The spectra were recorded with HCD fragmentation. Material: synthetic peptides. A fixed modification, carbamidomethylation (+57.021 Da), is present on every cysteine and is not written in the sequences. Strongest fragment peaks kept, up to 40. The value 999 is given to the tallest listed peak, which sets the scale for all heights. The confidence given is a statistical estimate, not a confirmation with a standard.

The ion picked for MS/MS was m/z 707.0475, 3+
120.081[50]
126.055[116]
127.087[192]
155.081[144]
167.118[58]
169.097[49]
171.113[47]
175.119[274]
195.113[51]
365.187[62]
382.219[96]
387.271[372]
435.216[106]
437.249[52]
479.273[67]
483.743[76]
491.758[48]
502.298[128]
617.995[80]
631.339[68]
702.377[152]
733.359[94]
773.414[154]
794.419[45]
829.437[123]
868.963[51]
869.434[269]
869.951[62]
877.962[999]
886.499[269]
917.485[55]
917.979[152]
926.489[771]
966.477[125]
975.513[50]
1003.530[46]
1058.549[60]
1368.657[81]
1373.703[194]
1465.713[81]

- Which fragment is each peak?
  175.119	y(1) +R
387.271	y(3) +LV
502.298	y(4) +D
631.339	y(5) +E
702.377	y(6) +A
773.414	y(7) +A
886.499	y(8) +L
1058.549	y(10) +GD
1373.703	y(13) +PAF
829.437	y(16)++ +AGR
877.962	y(17)++ +P
926.489	y(18)++ +P
617.995	y(18)+++
1003.530	y(20)++ +GP
171.113	b(2) +LG
868.963	y(17)-H2O++
917.485	y(18)-H2O++
917.979	y(18)-NH3++
127.087	internal GP-CO
155.081	internal GP
167.118	internal PP-CO
169.097	internal PA
195.113	internal PP
382.219	internal PAGR
479.273	internal PPAGR
120.081	immonium F

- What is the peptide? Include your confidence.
  LGPPPAGRPAFGDLAAEDLVR (very high, 99%)